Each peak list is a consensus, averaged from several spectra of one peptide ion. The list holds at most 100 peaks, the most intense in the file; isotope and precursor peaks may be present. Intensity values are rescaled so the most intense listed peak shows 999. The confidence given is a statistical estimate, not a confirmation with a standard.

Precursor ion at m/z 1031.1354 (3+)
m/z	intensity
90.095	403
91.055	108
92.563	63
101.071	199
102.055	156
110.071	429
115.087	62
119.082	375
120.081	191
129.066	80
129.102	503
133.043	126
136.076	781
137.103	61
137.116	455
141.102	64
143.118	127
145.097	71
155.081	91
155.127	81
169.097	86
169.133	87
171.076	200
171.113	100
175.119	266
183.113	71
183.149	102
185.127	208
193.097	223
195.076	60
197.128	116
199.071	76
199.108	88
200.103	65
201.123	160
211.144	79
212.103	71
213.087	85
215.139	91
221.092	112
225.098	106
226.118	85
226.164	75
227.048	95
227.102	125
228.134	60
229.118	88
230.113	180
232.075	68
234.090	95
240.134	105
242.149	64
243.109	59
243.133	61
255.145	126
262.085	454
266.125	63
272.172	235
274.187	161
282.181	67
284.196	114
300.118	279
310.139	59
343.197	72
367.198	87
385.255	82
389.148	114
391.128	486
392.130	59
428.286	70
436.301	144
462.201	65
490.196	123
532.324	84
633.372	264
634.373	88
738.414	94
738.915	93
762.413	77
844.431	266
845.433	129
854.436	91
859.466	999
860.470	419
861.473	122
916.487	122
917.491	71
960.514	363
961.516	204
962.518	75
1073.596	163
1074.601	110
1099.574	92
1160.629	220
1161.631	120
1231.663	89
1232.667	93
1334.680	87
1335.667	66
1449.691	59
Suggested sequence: TC(cam)EVAC(cam)VVSHQENQDCASLTPETFLPR
ID confidence: very high, 99%
Mods: carbamidomethylation on C2 and carbamidomethylation on C6; Calculated monoisotopic mass: 3090.3845 Da; Matched intensity: 44%; Bonds covered: 16 of 26; Protein match: Electron transport protein HydN (hydN, P0AAK4); Residues: 17-43
Fragment assignments: 175.119 y1, 272.172 y2, 385.255 y3, 532.324 y4, 633.372 y5, 762.413 y6, 859.466 y7, 960.514 y8, 1073.596 y9, 1160.629 y10, 1231.663 y11, 1334.680 y12, 1449.691 y13, 262.085 b2, 391.128 b3, 490.196 b4, 255.145 y2-NH3, 234.090 a2, 462.201 a4, 389.148 internal C(cam)EV, 101.071 Imm-Q, 102.055 Imm-E, 110.071 Imm-H, 120.081 Imm-F, 133.043 Imm-C(cam), 392.130 b3 iso1, 634.373 y5 iso1, 860.470 y7 iso1, 861.473 y7 iso2, 961.516 y8 iso1, 962.518 y8 iso2, 1074.601 y9 iso1, 1161.631 y10 iso1, 1232.667 y11 iso1, 1335.667 y12 iso1

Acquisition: The biological source of the sample is Escherichia coli. Dissociation method: HCD.